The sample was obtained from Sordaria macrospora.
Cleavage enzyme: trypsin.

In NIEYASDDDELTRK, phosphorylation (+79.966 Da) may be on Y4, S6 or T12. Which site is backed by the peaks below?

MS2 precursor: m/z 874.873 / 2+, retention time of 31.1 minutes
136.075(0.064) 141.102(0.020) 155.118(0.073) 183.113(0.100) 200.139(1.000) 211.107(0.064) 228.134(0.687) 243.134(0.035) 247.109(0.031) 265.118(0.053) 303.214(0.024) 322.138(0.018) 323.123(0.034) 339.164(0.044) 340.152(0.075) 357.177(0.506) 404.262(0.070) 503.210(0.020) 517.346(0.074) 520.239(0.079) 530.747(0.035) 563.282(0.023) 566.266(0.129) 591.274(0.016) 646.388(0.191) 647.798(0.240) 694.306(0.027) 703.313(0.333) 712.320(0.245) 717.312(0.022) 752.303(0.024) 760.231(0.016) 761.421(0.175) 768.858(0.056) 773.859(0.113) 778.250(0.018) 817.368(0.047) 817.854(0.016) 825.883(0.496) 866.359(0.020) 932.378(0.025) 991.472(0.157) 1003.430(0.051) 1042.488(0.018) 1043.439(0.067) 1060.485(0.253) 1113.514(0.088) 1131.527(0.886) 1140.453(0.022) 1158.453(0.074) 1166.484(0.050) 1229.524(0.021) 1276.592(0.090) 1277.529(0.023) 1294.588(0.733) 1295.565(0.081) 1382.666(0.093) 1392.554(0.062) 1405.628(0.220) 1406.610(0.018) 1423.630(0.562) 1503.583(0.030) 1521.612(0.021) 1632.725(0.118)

Site = S6; peptide = NIEYAS[+79.9663]DDDELTRK. S6, not Y4, is consistent with b4 at 520.239, b5 at 591.274 and y9 at 1158.453. The modification must be on S6, not on T12, to fit y5 at 646.388, y6 at 761.421 and y8 at 991.472.

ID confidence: almost certain, 99%
Ions assigned: {"y2 +RK": 303.214, "y3 +T": 404.262, "y4 +L": 517.346, "y5 +E": 646.388, "y6 +D": 761.421, "y8 +DD": 991.472, "y9 +S[+79.9663]": 1158.453, "y11 +YA": 1392.554, "y12 +E": 1521.612, "y13(2+) +I": 817.854, "b2 +NI": 228.134, "b3 +E": 357.177, "b4 +Y": 520.239, "b5 +A": 591.274, "y9-98": 1060.485, "y9-18": 1140.453, "y9-98(2+)": 530.747, "y10-98": 1131.527, "y10-98(2+)": 566.266, "y11-98": 1294.588, "y11-98(2+)": 647.798, "y12-98": 1423.630, "y12-18": 1503.583, "y12-98(2+)": 712.320, "y12-18(2+)": 752.303, "y13-98(2+)": 768.858, "b2-17": 211.107, "b3-18": 339.164, "b3-17": 340.152, "b4-17": 503.210, "a2": 200.139, "a5": 563.282, "p-98(2+)": 825.883, "p-17(2+)": 866.359, "int. IE": 243.134, "immonium Y": 136.075}